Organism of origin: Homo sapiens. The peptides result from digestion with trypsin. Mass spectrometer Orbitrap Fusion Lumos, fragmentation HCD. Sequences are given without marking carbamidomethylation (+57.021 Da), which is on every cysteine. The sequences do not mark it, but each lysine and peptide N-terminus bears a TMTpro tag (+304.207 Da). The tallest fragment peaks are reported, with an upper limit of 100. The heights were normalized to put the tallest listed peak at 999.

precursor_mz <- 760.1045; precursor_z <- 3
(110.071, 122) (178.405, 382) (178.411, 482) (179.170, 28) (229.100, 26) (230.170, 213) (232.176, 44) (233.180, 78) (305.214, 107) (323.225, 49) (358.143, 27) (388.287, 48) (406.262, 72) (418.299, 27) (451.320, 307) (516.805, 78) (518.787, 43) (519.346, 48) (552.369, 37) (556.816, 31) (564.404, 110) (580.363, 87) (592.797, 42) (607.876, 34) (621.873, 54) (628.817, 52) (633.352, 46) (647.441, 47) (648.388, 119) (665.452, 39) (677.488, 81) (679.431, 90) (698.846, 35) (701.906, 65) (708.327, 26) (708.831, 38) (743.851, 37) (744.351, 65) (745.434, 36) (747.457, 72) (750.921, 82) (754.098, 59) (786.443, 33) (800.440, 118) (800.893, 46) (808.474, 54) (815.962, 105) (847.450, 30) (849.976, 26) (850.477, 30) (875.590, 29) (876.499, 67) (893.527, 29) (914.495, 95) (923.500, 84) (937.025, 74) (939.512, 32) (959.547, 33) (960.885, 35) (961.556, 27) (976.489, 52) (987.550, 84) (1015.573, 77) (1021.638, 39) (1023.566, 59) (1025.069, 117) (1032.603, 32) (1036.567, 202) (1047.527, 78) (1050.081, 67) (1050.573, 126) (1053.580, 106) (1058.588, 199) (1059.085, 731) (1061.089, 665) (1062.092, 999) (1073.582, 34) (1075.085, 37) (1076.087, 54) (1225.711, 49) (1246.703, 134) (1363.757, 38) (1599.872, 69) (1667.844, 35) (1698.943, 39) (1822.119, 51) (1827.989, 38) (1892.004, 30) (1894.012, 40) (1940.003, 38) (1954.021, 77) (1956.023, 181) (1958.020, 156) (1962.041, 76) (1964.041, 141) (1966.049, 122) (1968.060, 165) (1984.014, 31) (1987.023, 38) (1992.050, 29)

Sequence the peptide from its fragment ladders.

The precursor at m/z 760.1045 with charge 3+ has a neutral mass of 2277.292 Da.

The y series is read from the C-terminus and starts from water plus a proton (19.018):
y1 451.320: +432.302 = K(+304.21)
y2 580.363: +129.043 = E
y3 679.431: +99.068 = V
y4 808.474: +129.043 = E
y5 939.512: +131.038 = M
y6 1036.567: +97.055 = P
y8 1246.703: +210.136 = tentatively L/I + P, order unknown
Delta mass, final y ion to intact peptide (MH+): 1031.60 = residues left unassigned

b series, read from the N-terminus, starting from a proton (1.007):
b1 406.262: +405.255 = T with the terminal +304.21
b2 519.346: +113.084 = L/I
b3 648.388: +129.042 = E
b4 747.457: +99.069 = V
b5 876.499: +129.042 = E
b6 1032.603: +156.104 = R
b 1599.872: +567.269 = residues left unassigned
b 1698.943: +99.071 = V
b 1827.989: +129.046 = E
Subtracting water and the last b ion from MH+: 432.30 = K(+304.21)

So far the sequence reads TLEVER[210.136 Da]PMEVEK, with masses in place of the unread parts. L = Leu or Ile.

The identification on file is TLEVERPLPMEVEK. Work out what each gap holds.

The gap of 210.136 is PL, calculated 210.137.
The whole peptide comes to 2277.290 Da, against 2277.292 measured.

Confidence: 0.99
Interpreted peaks: 451.320 = y1+ +K, 580.363 = y2+ +E, 679.431 = y3+ +V, 808.474 = y4+ +E, 939.512 = y5+ +M, 1036.567 = y6+ +P, 518.787 = y6++, 1246.703 = y8+ +PL, 701.906 = y9++ +R, 815.962 = y11++ +VE, 937.025 = y13++ +LE, 406.262 = b1+ +T, 519.346 = b2+ +L, 648.388 = b3+ +E, 747.457 = b4+ +V, 876.499 = b5+ +E, 1032.603 = b6+ +R, 516.805 = b6++, 621.873 = b8++ +PL, 1599.872 = b11+ +PME, 800.440 = b11++, 1698.943 = b12+ +V, 849.976 = b12++, 1827.989 = b13+ +E, 914.495 = b13++, 1015.573 = b6-NH3+, 556.816 = b7-NH3++, 1225.711 = b8-NH3+, 754.098 = prec-H2O+++, 358.143 = internal PME, 305.214 = intact tag, 850.477 = b12++ isotope